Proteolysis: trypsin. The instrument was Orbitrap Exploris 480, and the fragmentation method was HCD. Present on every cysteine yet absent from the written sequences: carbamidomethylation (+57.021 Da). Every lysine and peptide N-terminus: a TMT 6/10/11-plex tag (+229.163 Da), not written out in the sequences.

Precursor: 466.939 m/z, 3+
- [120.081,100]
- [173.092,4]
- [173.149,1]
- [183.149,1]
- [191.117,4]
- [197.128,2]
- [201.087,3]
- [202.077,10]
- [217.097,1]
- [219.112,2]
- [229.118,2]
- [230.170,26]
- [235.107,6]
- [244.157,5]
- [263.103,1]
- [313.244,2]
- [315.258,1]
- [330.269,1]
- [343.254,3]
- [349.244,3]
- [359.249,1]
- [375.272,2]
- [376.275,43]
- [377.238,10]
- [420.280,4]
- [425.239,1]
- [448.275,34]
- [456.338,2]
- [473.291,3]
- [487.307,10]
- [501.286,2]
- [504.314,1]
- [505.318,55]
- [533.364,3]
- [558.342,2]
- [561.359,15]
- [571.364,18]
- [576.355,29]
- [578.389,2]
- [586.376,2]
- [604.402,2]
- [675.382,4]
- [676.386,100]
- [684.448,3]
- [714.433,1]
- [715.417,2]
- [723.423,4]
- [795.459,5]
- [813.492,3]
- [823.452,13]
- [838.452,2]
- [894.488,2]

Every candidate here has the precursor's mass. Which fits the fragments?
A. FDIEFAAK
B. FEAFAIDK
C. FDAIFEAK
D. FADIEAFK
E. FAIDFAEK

Candidate E, FAIDFAEK. In terms of matched b and y ions, the counts are 2 for A, 2 for B, 6 for C, 5 for D and 11 for E.

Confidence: very strong, 99%
Peak labels: imm(F) (120.081) | int(AE-CO) (173.092) | int(FA-CO) (191.117) | int(AE) (201.087) | int(FA) (219.112) | int(ID) (229.118) | tag ion (230.170) | int(DF-CO) (235.107) | y2-H2O++ (244.157) | int(DF) (263.103) | a1 (349.244) | y1-NH3 (359.249) | y1 (376.275) | b1 (377.238) | a2 (420.280) | b2 (448.275) | y2-H2O (487.307) | y2 (505.318) | a3 (533.364) | y3-H2O (558.342) | b3 (561.359) | y3 (576.355) | b4 (676.386) | y4 (723.423) | a5 (795.459) | b5 (823.452) | y5 (838.452) | b6 (894.488)